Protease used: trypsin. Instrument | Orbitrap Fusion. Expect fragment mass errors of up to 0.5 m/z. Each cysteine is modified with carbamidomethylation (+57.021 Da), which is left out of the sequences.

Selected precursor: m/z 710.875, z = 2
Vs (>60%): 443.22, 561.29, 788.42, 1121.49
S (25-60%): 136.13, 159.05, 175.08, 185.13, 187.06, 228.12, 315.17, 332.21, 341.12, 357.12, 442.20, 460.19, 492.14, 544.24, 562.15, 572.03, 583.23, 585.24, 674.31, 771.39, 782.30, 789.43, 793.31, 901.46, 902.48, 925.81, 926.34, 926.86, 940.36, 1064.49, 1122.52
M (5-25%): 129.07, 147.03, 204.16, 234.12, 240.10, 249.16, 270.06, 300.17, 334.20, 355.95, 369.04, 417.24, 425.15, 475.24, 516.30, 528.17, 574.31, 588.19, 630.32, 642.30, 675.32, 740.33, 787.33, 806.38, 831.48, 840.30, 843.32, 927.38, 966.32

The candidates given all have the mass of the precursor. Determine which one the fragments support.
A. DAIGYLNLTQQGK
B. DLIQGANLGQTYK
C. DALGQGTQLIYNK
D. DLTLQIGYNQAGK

Choose A, DAIGYLNLTQQGK. Ion types: b and y; matched: 13 for A, 1 for B, 8 for C and 5 for D.

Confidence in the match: 99%
Assignments: 147.03 = y1 | 204.16 = y2 | 332.21 = y3 | 460.19 = y4 | 561.29 = y5 | 674.31 = y6 | 788.42 = y7 | 901.46 = y8 | 1064.49 = y9 | 1121.49 = y10 | 187.06 = b2 | 300.17 = b3 | 357.12 = b4 | 129.07 = y1-H2O | 442.20 = y4-H2O | 443.22 = y4-NH3 | 544.24 = y5-NH3 | 771.39 = y7-NH3 | 843.32 = b8-NH3 | 159.05 = a2 | 492.14 = a5 | 136.13 = immonium Y | 562.15 = y5 M+1 | 789.43 = y7 M+1 | 1122.52 = y10 M+1